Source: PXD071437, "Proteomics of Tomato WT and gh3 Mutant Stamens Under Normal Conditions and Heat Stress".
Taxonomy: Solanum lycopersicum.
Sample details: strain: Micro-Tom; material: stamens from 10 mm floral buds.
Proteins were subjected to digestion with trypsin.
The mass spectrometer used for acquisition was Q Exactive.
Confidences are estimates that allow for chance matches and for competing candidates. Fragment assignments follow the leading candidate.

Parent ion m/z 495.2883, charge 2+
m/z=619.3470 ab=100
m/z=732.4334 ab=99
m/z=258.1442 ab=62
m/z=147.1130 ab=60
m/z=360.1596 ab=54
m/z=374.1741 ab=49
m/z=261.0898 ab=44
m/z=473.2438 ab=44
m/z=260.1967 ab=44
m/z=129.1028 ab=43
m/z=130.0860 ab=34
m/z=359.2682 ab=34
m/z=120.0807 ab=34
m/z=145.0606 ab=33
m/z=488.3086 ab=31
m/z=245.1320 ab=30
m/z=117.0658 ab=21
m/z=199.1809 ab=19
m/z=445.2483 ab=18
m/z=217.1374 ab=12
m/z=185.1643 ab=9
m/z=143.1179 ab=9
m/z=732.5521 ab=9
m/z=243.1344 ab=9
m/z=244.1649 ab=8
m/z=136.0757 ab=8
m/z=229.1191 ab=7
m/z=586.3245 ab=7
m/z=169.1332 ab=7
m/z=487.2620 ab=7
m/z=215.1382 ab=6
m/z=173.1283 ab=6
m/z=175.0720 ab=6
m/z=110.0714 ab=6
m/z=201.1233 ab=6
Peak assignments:
ion	m/z
y5	619.3470
y6	732.4334
b3	258.1442
y1	147.1130
internal MEV	360.1596
internal LME	374.1741
internal ME	261.0898
internal LMEV	473.2438
y2	260.1967
y1-18	129.1028
y1-17	130.0860
y3	359.2682
b2	145.0606
y4	488.3086
internal LM	245.1320
a2	117.0658
internal LM-28	217.1374
internal EV	229.1191
internal LLME	487.2620
internal EV-28	201.1233
Likeliest peptide: SGLLMEVIK, 0.99
Modified residues: none; Calculated mass: 988.5627 Da; Precursor error: -0.7 ppm; Matched intensity: 83%; Cleavages seen: 7 of 8; Protein: ACT domain-containing protein ACR (LOC101267668, A0A3Q7IPW3); Protein positions: 223-231; Residues the ladder does not order: S1-G2